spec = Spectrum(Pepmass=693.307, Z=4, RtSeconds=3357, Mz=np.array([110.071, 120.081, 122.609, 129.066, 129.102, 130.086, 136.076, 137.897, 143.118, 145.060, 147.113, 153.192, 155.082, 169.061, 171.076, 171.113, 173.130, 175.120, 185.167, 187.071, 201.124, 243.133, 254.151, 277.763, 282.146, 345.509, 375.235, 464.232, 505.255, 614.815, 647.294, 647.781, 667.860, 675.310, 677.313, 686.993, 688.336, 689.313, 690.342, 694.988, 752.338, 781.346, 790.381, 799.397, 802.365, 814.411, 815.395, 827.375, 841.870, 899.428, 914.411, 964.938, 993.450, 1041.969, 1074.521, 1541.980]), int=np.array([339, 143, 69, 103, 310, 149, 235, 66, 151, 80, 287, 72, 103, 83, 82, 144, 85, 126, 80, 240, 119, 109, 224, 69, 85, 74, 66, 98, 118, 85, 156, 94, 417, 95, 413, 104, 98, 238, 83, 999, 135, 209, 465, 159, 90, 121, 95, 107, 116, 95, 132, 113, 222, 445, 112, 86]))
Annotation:
mz,ion
175.120,y1
505.255,y4
677.313,y6
790.381,y7
464.232,y8²⁺
1074.521,y9
799.397,y13²⁺
914.411,y15²⁺
964.938,y16²⁺
993.450,y17²⁺
1041.969,y18²⁺
694.988,y18³⁺
752.338,y20³⁺
781.346,y21³⁺
187.071,b2
169.061,b2-H2O
282.146,b3-H2O
143.118,internal GI-CO
145.060,internal SG
155.082,internal PG
171.113,internal GI
243.133,internal IE
110.071,Imm-H
120.081,Imm-F
136.076,Imm-Y
Leading candidate: EGIESGDPGTDDGRFYFHLGDAMQR
Chance of being right: 99%
Close rivals: none found
Formula: C118H172N34O42S | Share of listed intensity explained: 58% | Bond coverage: 14 of 24 | Neutral mass: 2769.199 Da | Order not shown by the fragments: E1-G2, I3-E4, G6-D7, G13-Y16, G20-D21, A22-Q24

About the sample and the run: The study's record names Homo sapiens and Mus musculus. Experimental condition: strain: C57BL/6; material: cerebellum; genotype: Sacs knockout; extract: whole tissue lysate (8 M urea); method: Orbitrap Exploris 480. Digestion: trypsin. These are HCD spectra.